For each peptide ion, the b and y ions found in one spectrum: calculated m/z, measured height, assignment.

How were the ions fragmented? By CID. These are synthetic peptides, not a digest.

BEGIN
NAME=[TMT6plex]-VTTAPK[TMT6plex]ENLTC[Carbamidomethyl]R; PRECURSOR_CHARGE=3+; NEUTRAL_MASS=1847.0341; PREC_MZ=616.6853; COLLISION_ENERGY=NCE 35
MZ  Int. %  ion
175.1190  2.1  y1
275.1443  1.0  y4(2+)
329.2386  19.6  b1
335.1496  3.1  y2
430.2863  8.2  b2
436.1973  5.2  y3
528.8445  18.6  b6(2+)
531.3340  15.5  b3
549.2814  6.2  y4
575.3160  4.1  y7(2+)
593.3658  45.4  b7(2+)
602.3711  87.6  b4
623.8424  33.0  y8(2+)
650.3873  39.2  b8(2+)
659.3610  10.3  y9(2+)
663.3243  26.8  y5
699.4238  1.0  b5
706.9293  38.1  b9(2+)
709.8848  22.7  y10(2+)
757.4531  37.1  b10(2+)
760.4086  100.0  y11(2+)
792.3669  13.4  y6
837.4684  40.2  b11(2+)
1246.6775  7.2  y8
1317.7146  1.0  y9
END

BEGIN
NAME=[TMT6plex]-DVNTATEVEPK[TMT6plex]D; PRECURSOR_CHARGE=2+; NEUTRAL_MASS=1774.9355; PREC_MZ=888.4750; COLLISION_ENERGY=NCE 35
MZ  Int. %  ion
345.1971  15.0  b1
444.2656  11.0  b2
473.2581  5.0  y6(2+)
491.3027  3.0  y2
558.3085  14.0  b3
559.3005  3.0  y8(2+)
588.3555  100.0  y3
659.3562  14.0  b4
716.3801  1.0  y11(2+)
717.3980  18.0  y4
730.3933  22.0  b5
816.4664  24.0  y5
821.9562  60.0  b11(2+)
831.4410  22.0  b6
945.5090  10.0  y6
960.4836  35.0  b7
1046.5568  21.0  y7
1059.5520  32.0  b8
1117.5939  16.0  y8
1188.5946  79.0  b9
1218.6415  10.0  y9
1332.6844  11.0  y10
1431.7528  7.0  y11
END

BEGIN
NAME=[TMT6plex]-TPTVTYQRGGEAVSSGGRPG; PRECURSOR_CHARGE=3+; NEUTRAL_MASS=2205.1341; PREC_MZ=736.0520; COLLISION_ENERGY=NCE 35
MZ  Int. %  ion
331.2179  12.0  b1
358.6879  2.0  y8(2+)
428.2707  1.0  b2
443.2361  2.0  y5
458.7278  1.0  y10(2+)
529.3184  3.0  b3
530.2681  4.0  y6
588.8323  10.0  b8(2+)
593.7998  2.0  y13(2+)
617.3002  11.0  y7
628.3867  7.0  b4
645.8538  2.0  b10(2+)
657.8291  4.0  y14(2+)
710.3751  28.0  b11(2+)
716.3686  9.0  y8
729.4344  2.0  b5
745.8937  7.0  b12(2+)
787.4057  14.0  y9
789.8846  3.0  y16(2+)
795.4279  11.0  b13(2+)
838.9439  6.0  b14(2+)
839.4188  7.0  y17(2+)
882.4599  3.0  b15(2+)
889.9426  4.0  y18(2+)
892.4977  3.0  b6
910.9706  4.0  b16(2+)
916.4483  6.0  y10
938.4690  100.0  y19(2+)
939.4814  29.0  b17(2+)
973.4697  4.0  y11
1017.5319  5.0  b18(2+)
1020.5563  3.0  b7
1030.4912  14.0  y12
1314.6509  1.0  y14
END

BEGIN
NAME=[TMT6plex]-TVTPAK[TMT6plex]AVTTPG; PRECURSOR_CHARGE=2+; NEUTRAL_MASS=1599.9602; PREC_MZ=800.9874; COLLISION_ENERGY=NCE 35
MZ  Int. %  ion
331.2179  4.0  b1
430.2863  7.0  b2
487.2976  2.0  y8(2+)
528.8445  7.0  b6(2+)
531.3340  9.0  b3
564.3631  11.0  b7(2+)
586.3478  1.0  y10(2+)
613.8973  25.0  b8(2+)
628.3867  4.0  b4
664.4211  44.0  b9(2+)
699.4238  3.0  b5
714.9449  100.0  b10(2+)
763.4713  11.0  b11(2+)
902.5508  2.0  y7
1056.6818  2.0  b6
1070.6407  11.0  y9
1127.7189  2.0  b7
1171.6884  6.0  y10
1226.7872  3.0  b8
1270.7568  3.0  y11
1327.8350  2.0  b9
1428.8827  1.0  b10
END

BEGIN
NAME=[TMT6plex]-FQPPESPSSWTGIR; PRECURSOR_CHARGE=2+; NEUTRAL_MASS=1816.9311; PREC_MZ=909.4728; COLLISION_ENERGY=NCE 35
MZ  Int. %  ion
377.2386  24.0  b1
446.2722  1.0  y4
505.2972  68.0  b2
602.3500  4.0  b3
608.8015  3.0  y11(2+)
632.3515  1.0  y5
657.3279  14.0  y12(2+)
719.3835  2.0  y6
806.4155  2.0  y7
828.4453  18.0  b5
903.4683  4.0  y8
915.4774  3.0  b6
990.5003  23.0  y9
1099.5621  2.0  b8
1119.5430  4.0  y10
1186.5941  3.0  b9
1216.5957  12.0  y11
1313.6484  100.0  y12
1372.6735  2.0  b10
1441.7070  10.0  y13
1473.7212  3.0  b11
1530.7427  2.0  b12
1643.8267  5.0  b13
END

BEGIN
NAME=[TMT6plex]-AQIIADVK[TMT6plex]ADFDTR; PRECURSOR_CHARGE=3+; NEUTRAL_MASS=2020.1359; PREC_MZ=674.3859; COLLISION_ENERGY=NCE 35
MZ  Int. %  ion
276.1666  19.0  y2
429.2659  1.0  b2
538.2620  4.0  y4
542.3500  3.0  b3
590.8298  13.0  y8(2+)
649.4158  3.0  b8(2+)
655.4340  2.0  b4
684.9344  1.0  b9(2+)
742.4479  19.0  b10(2+)
841.4981  9.0  b6
860.9752  1.0  y13(2+)
873.4955  100.0  b12(2+)
924.0194  1.0  b13(2+)
END

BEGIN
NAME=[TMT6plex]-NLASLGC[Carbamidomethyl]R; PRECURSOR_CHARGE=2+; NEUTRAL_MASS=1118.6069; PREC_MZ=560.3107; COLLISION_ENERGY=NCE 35
MZ  Int. %  ion
175.1190  19.0  y1
296.6472  1.0  y5(2+)
332.1658  2.0  y6(2+)
335.1496  3.0  y2
344.2131  83.0  b1
392.1711  18.0  y3
457.2972  70.0  b2
505.2551  75.0  y4
528.3343  94.0  b3
592.2872  46.0  y5
615.3663  96.0  b4
663.3243  100.0  y6
728.4504  64.0  b5
776.4083  78.0  y7
785.4719  74.0  b6
945.5025  44.0  b7
END

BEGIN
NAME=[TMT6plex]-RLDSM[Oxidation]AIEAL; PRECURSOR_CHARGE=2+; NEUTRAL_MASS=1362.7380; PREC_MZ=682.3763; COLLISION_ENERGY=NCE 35
MZ  Int. %  ion
332.1816  2.0  y3
386.2713  2.0  b1
424.7285  3.0  b5(2+)
460.2471  4.0  b6(2+)
516.3028  14.0  y5
581.3104  100.0  b8(2+)
614.3823  33.0  b3
616.8290  89.0  b9(2+)
701.4144  3.0  b4
750.3702  6.0  y7
848.4498  2.0  b5
919.4869  3.0  b6
1032.5709  10.0  b7
1161.6135  4.0  b8
END

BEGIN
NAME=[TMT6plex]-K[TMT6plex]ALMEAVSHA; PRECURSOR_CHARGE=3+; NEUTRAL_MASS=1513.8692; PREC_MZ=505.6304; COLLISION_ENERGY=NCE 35
MZ  Int. %  ion
207.1108  2.0  y4(2+)
227.1139  11.0  y2
294.2177  3.0  b1(2+)
314.1459  8.0  y3
329.7362  4.0  b2(2+)
372.6709  3.0  y7(2+)
386.2783  10.0  b3(2+)
413.2143  2.0  y4
429.2129  1.0  y8(2+)
451.7985  5.0  b4(2+)
484.2514  12.0  y5
516.3198  23.0  b5(2+)
551.8384  58.0  b6(2+)
587.4281  6.0  b1
601.3726  72.0  b7(2+)
613.2940  2.0  y6
644.8886  100.0  b8(2+)
744.3345  2.0  y7
END

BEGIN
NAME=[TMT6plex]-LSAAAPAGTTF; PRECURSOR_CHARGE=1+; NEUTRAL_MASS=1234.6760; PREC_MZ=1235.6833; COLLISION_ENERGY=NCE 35
MZ  Int. %  ion
430.2863  11.0  b2
501.3234  24.0  b3
572.3605  55.0  b4
593.2930  14.0  y6
643.3976  100.0  b5
664.3301  6.0  y7
740.4504  4.0  b6
811.4875  16.0  b7
868.5090  11.0  b8
893.4363  3.0  y10
969.5566  23.0  b9
1070.6044  20.0  b10
END

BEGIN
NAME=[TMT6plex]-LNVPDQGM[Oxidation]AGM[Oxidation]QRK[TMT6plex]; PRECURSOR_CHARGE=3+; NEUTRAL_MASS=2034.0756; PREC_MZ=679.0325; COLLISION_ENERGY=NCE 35
MZ  Int. %  ion
556.3656  40.0  b3
570.2968  40.0  y8(2+)
634.3260  60.0  y9(2+)
740.3659  20.0  y11(2+)
768.4453  100.0  b5
END

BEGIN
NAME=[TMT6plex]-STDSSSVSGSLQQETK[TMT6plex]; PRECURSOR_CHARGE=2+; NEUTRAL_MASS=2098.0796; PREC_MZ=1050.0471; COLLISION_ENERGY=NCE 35
MZ  Int. %  ion
317.2022  3.0  b1
376.2757  14.0  y1
418.2499  5.0  b2
477.3234  31.0  y2
533.2769  100.0  b3
560.3140  1.0  y8(2+)
606.3660  13.0  y3
620.3089  11.0  b4
696.8802  1.0  y11(2+)
707.3409  17.0  b5
734.4246  22.0  y4
794.3729  35.0  b6
862.4832  25.0  y5
893.4413  44.0  b7
975.5672  18.0  y6
980.4734  32.0  b8
1037.4949  8.0  b9
1062.5992  12.0  y7
1119.6207  35.0  y8
1124.5269  10.0  b10
1206.6527  83.0  y9
1237.6110  18.0  b11
1305.7212  13.0  y10
1365.6696  23.0  b12
1392.7532  19.0  y11
1479.7853  11.0  y12
1493.7281  9.0  b13
1566.8173  83.0  y13
1622.7706  15.0  b14
1681.8442  5.0  y14
1723.8184  9.0  b15
1782.8918  6.0  y15
END

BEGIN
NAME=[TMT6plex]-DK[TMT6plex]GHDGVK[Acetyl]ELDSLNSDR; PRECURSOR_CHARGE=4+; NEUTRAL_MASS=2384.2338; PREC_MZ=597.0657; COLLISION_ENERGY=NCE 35
MZ  Int. %  ion
175.1190  1.0  y1
290.1459  1.0  y2
345.1971  3.0  b1
346.1721  2.0  y6(2+)
356.8661  4.0  b6(3+)
377.1779  5.0  y3
389.8889  3.0  b7(3+)
446.5908  49.0  b8(3+)
448.7714  7.0  b4(2+)
460.2276  3.0  y8(2+)
489.6050  100.0  b9(3+)
491.2209  27.0  y4
497.2425  2.0  y13(3+)
506.2848  17.0  b5(2+)
524.7489  1.0  y9(2+)
527.2997  42.0  b10(3+)
534.7955  7.0  b6(2+)
561.9359  3.0  y15(3+)
565.6420  53.0  b11(3+)
584.3298  31.0  b7(2+)
604.3049  7.0  y5
609.8017  2.0  y10(2+)
659.3359  2.0  y11(2+)
669.3825  16.0  b8(2+)
670.3616  16.0  b14(3+)
681.0219  2.0  y16(3+)
687.8466  1.0  y12(2+)
691.3369  19.0  y6
699.3723  4.0  b15(3+)
702.4550  1.0  b2
733.9038  31.0  b9(2+)
737.7147  8.0  b16(3+)
745.3601  3.0  y13(2+)
759.4765  1.0  b3
790.4459  4.0  b10(2+)
806.3639  25.0  y7
847.9594  6.0  b11(2+)
891.4753  3.0  b12(2+)
919.4479  9.0  y8
1048.4906  6.0  y9
END

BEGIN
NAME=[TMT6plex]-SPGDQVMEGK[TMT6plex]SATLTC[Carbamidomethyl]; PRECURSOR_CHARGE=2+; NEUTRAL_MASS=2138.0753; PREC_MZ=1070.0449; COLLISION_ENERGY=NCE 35
MZ  Int. %  ion
317.2022  10.0  b1
471.2765  3.0  b3
586.3034  100.0  b4
713.3676  1.0  y11(2+)
714.3620  16.0  b5
744.4001  25.0  b10(2+)
777.3969  1.0  y12(2+)
787.9161  28.0  b11(2+)
813.4304  26.0  b6
823.4346  37.0  b12(2+)
863.4211  1.0  y14(2+)
873.9585  63.0  b13(2+)
911.9474  47.0  y15(2+)
930.5005  85.0  b14(2+)
944.4709  18.0  b7
981.0244  71.0  b15(2+)
1009.5549  9.0  y7
1073.5134  6.0  b8
1130.5349  5.0  b9
1195.6190  19.0  y9
1326.6595  28.0  y10
1425.7279  9.0  y11
1487.7928  5.0  b10
1553.7865  48.0  y12
1574.8248  3.0  b11
1645.8619  4.0  b12
1668.8135  3.0  y13
1725.8348  3.0  y14
1746.9097  2.0  b13
1822.8877  34.0  y15
END